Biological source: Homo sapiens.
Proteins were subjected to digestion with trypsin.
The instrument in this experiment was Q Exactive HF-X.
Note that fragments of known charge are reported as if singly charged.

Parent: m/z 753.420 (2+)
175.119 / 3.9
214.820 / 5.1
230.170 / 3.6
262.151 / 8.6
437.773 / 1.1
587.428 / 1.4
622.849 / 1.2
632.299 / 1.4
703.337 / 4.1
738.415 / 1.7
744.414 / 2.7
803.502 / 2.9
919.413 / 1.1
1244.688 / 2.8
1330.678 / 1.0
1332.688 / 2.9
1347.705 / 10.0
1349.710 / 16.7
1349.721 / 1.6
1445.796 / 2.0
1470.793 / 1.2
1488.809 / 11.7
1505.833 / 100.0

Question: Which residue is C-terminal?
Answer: Arginine, i.e. R.

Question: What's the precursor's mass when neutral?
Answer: 1504.825 Da, where the mass equals 2 times (m/z − 1.00728).

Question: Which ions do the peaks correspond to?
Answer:
- p, 1505.833
- y2, 262.151
- y7, 703.337
- y1, 175.119
- whole tag, 230.170
- b3, 803.502
- b8, 1244.688
- p-H2O 2+, 744.414
- y6, 632.299
- b1, 587.428
- b8 2+, 622.849
- y9, 919.413

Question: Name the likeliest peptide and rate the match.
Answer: [+229.1629]-K[+229.1629]SEAPSGESR (prob. 99%)

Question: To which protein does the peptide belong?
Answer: Eukaryotic translation initiation factor 3 subunit C-like protein (EIF3CL, B5ME19), residues 200 to 209; number of other genes with the same peptide: 1.